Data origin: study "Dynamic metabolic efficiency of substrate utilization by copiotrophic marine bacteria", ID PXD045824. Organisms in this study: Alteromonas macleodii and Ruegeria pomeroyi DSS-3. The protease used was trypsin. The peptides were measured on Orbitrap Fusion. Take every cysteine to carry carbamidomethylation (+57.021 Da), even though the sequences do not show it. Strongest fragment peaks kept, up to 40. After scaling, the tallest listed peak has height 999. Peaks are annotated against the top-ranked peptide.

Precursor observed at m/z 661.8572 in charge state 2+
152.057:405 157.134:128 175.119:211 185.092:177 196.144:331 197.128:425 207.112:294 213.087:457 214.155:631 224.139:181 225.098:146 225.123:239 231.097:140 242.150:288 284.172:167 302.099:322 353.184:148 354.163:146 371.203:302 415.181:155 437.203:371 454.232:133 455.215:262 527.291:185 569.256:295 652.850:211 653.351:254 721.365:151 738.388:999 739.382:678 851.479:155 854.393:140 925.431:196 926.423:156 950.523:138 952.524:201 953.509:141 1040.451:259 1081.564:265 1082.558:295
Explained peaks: 213.087 is int ET-H2O, 214.155 is a2, 224.139 is b2-H2O, 225.098 is int SH, 225.123 is b2-NH3, 231.097 is int ET, 242.150 is b2, 284.172 is y2, 353.184 is b3-H2O, 354.163 is b3-NH3, 371.203 is y3, 454.232 is b4-H2O, 455.215 is b4-NH3, 527.291 is y5, 652.850 is p-H2O++, 653.351 is p-NH3++, 721.365 is y7-NH3, 738.388 is y7, 851.479 is y8, 1081.564 is y10, 1082.558 is y10 isotope
Proposed sequence: QIETLPNGVSHK
Confidence: very strong, 99%
Mods: none | Chemical formula: C57H95N17O19 | Theoretical neutral mass: 1321.6990 Da | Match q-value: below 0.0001 | Stretches of unproven order: Q1-I2, E3-T4, P6-N7, G8-V9, H11-K12